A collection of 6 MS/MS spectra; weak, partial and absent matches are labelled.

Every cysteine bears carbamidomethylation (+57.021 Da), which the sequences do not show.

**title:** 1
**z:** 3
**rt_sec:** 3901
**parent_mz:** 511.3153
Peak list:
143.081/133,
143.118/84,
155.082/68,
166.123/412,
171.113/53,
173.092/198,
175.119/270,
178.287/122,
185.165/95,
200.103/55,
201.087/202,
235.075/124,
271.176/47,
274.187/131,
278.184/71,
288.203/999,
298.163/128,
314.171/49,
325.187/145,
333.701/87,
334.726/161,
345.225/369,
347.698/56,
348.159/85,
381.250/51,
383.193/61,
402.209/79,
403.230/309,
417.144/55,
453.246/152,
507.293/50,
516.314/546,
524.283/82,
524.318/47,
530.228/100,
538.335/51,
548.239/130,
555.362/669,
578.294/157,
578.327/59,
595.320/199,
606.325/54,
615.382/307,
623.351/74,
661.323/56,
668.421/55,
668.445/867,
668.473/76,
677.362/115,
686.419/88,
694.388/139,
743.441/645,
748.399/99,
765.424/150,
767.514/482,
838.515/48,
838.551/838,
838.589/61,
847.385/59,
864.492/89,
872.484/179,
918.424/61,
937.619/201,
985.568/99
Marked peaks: 765.424 y(6), 864.492 y(7), 668.445 b(7), 767.514 b(8), 748.399 y(6)-17, 185.165 a(2)
Best candidate: VIAASILVIMNLFK 0.60; or another sequence or form 0.40

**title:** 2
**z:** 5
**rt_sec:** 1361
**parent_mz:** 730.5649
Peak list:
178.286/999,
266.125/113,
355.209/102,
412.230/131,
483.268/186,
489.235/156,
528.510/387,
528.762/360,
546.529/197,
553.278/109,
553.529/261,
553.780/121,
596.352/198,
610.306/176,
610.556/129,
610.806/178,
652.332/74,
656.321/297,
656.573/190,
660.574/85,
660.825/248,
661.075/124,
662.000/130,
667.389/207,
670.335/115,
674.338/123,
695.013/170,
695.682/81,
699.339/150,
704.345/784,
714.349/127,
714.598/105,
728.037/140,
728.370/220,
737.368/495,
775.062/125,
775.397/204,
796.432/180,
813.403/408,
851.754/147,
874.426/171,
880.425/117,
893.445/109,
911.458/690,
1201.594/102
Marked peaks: 355.209 y(3), 412.230 y(4), 483.268 y(5), 596.352 y(6), 667.389 y(7), 796.432 y(8), 911.458 y(9), 699.339 y(32)^5, 489.235 b(8)^2, 704.345 b(18)^3, 737.368 b(19)^3, 775.062 b(20)^3, 813.403 b(21)^3, 880.425 b(23)^3, 893.445 y(9)-18, 266.125 internal AGH, 775.397 b(20)^3 iso1
Best candidate: RRPGMYTDTTRPNHLGQEVIDNSVDEALAGHAK 0.90
Mods: none | Protein match: DNA topoisomerase 4 subunit B (parE, P20083) | Order not fixed by the main ion series: R2-D8, T9-E18, N22-S23, H31-K33

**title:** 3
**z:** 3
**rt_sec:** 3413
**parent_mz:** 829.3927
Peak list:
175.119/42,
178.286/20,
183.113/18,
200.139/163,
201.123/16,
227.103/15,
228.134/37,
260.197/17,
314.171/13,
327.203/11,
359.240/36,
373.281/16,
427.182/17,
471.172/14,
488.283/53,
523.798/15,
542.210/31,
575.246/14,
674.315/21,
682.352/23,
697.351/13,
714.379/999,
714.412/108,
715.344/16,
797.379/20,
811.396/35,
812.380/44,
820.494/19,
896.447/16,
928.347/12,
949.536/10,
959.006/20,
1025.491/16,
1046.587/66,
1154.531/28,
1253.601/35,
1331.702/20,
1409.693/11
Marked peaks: 175.119 y(1), 682.352 y(5), 797.379 y(6), 896.447 y(7), 1025.491 y(8), 1154.531 y(9), 1253.601 y(10), 1409.693 y(12)
Best candidate: VNDGPFADFNGVVEEVDYEKSR 0.90
Mods: none | Protein match: Transcription termination/antitermination protein NusG (nusG, P0AFG1) | Order not fixed by the main ion series: V1-N10, G11-V12, Y18-S21

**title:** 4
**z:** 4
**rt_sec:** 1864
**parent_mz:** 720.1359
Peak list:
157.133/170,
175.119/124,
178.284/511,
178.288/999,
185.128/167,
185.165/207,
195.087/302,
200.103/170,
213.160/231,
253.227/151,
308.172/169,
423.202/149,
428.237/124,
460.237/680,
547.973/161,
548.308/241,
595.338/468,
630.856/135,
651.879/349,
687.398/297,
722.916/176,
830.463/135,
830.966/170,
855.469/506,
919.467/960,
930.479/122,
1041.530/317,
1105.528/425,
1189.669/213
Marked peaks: 175.119 y(1), 423.202 y(3), 919.467 y(8), 460.237 y(8)^2, 1105.528 y(10), 195.087 b(2), 308.172 b(3), 1189.669 b(12), 595.338 b(12)^2, 651.879 b(13)^2, 687.398 b(14)^2, 722.916 b(15)^2, 830.463 b(17)^2, 855.469 y(8)-64, 428.237 y(8)-64^2, 1041.530 y(10)-64, 157.133 internal AI-28, 185.128 internal AI, 185.165 internal VI-28, 200.103 internal AQ, 213.160 internal VI, 830.966 b(17)^2 iso1
Best candidate: GHIINKGEAIGVIAAQSIGEPGTQLTM[Oxidation]R 0.90
Mods: oxidation on M27 | Protein match: DNA-directed RNA polymerase subunit beta' (rpoC, P0A8T8) | Order not fixed by the main ion series: G1-H2, I4-V12, Q16-S17, G19-E20, P21-L25, T26-M27

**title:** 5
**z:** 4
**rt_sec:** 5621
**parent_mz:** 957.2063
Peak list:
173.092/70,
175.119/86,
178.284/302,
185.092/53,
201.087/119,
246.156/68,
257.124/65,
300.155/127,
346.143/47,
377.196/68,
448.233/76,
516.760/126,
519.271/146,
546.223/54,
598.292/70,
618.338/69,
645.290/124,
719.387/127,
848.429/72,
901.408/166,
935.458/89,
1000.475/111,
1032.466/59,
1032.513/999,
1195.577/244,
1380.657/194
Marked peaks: 175.119 y(1), 246.156 y(2), 377.196 y(3), 448.233 y(4), 519.271 y(5), 618.338 y(6), 719.387 y(7), 848.429 y(8), 935.458 y(9), 1032.513 y(10), 516.760 y(10)^2, 1195.577 y(11), 598.292 y(11)^2, 1380.657 y(13), 201.087 b(2), 300.155 b(3), 546.223 b(5), 645.290 b(6), 901.408 b(9), 1000.475 b(10), 173.092 a(2), 185.092 internal PS, 257.124 internal ANA, 346.143 internal VMD
Best candidate: AEVMDVANAVLDGTDAVMLSAETAAGQYPSETVAAMAR 0.90
Mods: none | Protein match: Pyruvate kinase II (pykA, P21599) | Order not fixed by the main ion series: A1-E2, M4-D5, A7-A9, L11-A25, G26-Q27

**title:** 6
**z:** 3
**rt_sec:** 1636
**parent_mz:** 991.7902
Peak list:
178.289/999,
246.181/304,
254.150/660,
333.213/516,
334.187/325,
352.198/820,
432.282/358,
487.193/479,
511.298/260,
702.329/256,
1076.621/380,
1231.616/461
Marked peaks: 246.181 y(2), 333.213 y(3), 432.282 y(4), 1231.616 y(12), 352.198 b(3), 334.187 b(3)-18, 487.193 internal HSFD
Best candidate: TIHSFDPCM[Oxidation]ACAVHVVDADGNEVVSVK 0.60; or another sequence or form 0.40

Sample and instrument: The sample was taken from Escherichia coli. Protein cleavage by trypsin. The measurements were made on Orbitrap Fusion Lumos.